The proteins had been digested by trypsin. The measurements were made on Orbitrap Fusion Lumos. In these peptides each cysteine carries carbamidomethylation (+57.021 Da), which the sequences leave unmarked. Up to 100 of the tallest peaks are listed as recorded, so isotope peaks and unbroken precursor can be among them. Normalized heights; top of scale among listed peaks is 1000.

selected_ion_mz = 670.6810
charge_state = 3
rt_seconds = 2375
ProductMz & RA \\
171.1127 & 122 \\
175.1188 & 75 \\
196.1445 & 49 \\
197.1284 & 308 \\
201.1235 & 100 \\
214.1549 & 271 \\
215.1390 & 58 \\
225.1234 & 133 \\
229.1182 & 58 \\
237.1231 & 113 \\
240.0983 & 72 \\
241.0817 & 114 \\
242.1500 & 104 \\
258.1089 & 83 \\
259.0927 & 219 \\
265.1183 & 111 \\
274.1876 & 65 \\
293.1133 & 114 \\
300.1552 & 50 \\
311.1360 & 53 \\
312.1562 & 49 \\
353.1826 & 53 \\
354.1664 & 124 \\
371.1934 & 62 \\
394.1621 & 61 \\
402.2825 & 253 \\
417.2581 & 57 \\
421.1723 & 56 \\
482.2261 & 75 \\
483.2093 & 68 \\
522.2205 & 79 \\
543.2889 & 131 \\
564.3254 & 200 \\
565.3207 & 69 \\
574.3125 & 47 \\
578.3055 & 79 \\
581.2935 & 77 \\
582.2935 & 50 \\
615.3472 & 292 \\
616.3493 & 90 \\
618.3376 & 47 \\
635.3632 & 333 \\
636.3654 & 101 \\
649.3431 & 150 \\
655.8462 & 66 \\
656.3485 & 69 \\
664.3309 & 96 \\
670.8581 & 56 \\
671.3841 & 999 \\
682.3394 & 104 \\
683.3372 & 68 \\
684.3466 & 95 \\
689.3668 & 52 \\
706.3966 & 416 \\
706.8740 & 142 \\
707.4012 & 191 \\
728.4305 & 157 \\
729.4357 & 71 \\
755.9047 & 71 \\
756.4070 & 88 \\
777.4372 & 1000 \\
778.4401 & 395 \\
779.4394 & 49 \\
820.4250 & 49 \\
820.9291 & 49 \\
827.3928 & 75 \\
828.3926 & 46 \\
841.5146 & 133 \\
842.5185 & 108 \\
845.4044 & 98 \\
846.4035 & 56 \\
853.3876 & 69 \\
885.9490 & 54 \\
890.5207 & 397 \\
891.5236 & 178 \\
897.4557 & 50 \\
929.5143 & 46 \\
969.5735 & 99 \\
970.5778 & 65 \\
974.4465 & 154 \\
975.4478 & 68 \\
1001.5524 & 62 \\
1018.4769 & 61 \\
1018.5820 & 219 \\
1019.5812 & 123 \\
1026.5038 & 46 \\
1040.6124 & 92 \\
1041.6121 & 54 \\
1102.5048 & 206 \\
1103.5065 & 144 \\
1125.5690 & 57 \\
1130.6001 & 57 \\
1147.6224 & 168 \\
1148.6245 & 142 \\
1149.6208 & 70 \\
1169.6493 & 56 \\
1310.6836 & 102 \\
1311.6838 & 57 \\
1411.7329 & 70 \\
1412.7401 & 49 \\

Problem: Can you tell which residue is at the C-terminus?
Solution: That is lysine (K).

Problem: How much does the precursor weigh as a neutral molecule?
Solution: (m/z − 1.00728) × 3 = 2009.021 Da.

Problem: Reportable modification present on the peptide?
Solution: No modifications to list.

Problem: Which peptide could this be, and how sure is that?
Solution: QLEEVTYEQIAAAFNRK
Probability correct: 99%

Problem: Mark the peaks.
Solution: VT internal 201.1235; a2 214.1549; b2-NH3 225.1234; EV internal 229.1182; TY-CO internal 237.1231; EQ-H2O internal 240.0983; EE-H2O internal 241.0817; b2 242.1500; EQ internal 258.1089; EE internal 259.0927; TY internal 265.1183; YE internal 293.1133; b3-H2O 353.1826; b3-NH3 354.1664; b3 371.1934; TYE internal 394.1621; y3 417.2581; YEQ internal 421.1723; b4-H2O 482.2261; b4-NH3 483.2093; TYEQ internal 522.2205; y4 564.3254; y10++ 574.3125; b5-H2O 581.2935; b5-H2O isotope 582.2935; y5-NH3 618.3376; y5 635.3632; y5 isotope 636.3654; y11++ 655.8462; y11++ isotope 656.3485; b6-H2O 682.3394; b6-H2O isotope 683.3372; y6-NH3 689.3668; y6 706.3966; y6 isotope 707.4012; y13++ 755.9047; y13++ isotope 756.4070; y7 777.4372; y7 isotope 778.4401; y7 2nd isotope 779.4394; y14++ 820.4250; y14++ isotope 820.9291; b7-H2O 845.4044; b7-H2O isotope 846.4035; y8 890.5207; y8 isotope 891.5236; b8-H2O 974.4465; b8-H2O isotope 975.4478; y9-NH3 1001.5524; y9 1018.5820; y9 isotope 1019.5812; b9-H2O 1102.5048; b9-H2O isotope 1103.5065; y10-NH3 1130.6001; y10 1147.6224; y10 isotope 1148.6245; y10 2nd isotope 1149.6208; y11 1310.6836; y11 isotope 1311.6838; y12 1411.7329; y12 isotope 1412.7401
Likely also present: ITVENVFGGTFR, charge 2, m/z 670.35; its peaks: y1 175.1188; b2 215.1390; y6 684.3466; y8 897.4557; y9 1026.5038; y10 1125.5690